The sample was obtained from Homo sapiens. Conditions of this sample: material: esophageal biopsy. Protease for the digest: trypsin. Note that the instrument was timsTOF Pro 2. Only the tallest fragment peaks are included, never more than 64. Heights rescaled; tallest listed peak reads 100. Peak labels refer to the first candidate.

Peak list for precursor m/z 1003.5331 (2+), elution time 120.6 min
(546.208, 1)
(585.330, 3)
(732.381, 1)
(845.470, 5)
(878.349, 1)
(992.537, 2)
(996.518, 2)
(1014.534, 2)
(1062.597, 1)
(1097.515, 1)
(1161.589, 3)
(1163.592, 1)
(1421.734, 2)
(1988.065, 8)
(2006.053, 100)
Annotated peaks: y9 at 1014.53 | y10 +F at 1161.59 | y12 +FI at 1421.73 | b5 at 585.33 | b6 +F at 732.38 | b7 +I at 845.47 | b8 +F at 992.54 | y9-H2O at 996.52 | precursor at 2006.05
Possible identities:
1. KEDLVFIFW(ox)APESAPLK [0.30]
2. something else [0.70]
Precursor neutral mass: 2005.052 Da